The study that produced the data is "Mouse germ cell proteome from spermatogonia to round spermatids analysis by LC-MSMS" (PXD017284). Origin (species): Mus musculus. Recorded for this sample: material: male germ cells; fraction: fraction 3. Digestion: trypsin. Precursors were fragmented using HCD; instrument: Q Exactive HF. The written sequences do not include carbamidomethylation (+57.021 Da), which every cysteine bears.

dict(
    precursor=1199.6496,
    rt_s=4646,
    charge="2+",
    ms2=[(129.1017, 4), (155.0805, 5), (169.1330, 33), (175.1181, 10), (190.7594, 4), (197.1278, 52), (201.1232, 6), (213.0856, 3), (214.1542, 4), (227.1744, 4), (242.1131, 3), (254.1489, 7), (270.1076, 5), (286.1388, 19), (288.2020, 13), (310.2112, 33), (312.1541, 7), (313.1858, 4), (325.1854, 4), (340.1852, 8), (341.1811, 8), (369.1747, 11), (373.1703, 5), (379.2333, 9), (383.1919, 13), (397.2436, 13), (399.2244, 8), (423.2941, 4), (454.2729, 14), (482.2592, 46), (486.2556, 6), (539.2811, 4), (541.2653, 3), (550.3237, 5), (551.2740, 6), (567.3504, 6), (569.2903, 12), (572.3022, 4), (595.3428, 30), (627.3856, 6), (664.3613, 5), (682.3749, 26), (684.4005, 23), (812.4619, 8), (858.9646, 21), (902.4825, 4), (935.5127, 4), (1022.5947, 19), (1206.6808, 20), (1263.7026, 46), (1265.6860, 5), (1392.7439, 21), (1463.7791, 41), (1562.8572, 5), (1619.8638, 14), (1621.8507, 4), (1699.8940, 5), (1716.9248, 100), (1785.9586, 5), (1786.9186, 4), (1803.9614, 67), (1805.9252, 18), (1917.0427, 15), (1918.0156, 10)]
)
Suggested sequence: LGDPVISPGVAEGPSPLQGPLEIR
Chance of being right: 99%
Mods: none
Molecular formula: C107H176N28O34
Matched intensity: 85%
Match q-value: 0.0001
Organism: Mus musculus
Residues whose order the peaks leave open: L1-D3, P14-S15, P16-L17, P20-E22
Matched peaks: 155.08 [internal-PG]; 169.13 [internal-PV-CO]; 175.12 [y1]; 197.13 [internal-PV]; 201.12 [internal-IS]; 213.09 [internal-DP]; 242.11 [internal-SPG]; 254.15 [internal-PGV]; 270.11 [internal-GDP]; 286.14 [b3]; 288.20 [y2]; 310.21 [internal-PVI]; 312.15 [internal-DPV]; 325.19 [internal-PGVA]; 340.19 [internal-PLE]; 341.18 [internal-SPGV]; 369.17 [internal-GDPV]; 383.19 [b4]; 397.24 [internal-PVIS]; 482.26 [b5]; 567.35 [a6]; 595.34 [b6]; 627.39 [y5]; 664.36 [b7-H2O]; 682.37 [b7]; 684.40 [y6]; 812.46 [y7]; 858.96 [y17^2]; 902.48 [y18^2]; 935.51 [b10]; 1022.59 [y9]; 1206.68 [y11]; 1263.70 [y12]; 1392.74 [y13]; 1463.78 [y14]; 1562.86 [y15]; 1619.86 [y16]; 1699.89 [y17-NH3]; 1716.92 [y17]; 1785.96 [y18-H2O]; 1786.92 [y18-NH3]; 1803.96 [y18]; 1917.04 [y19]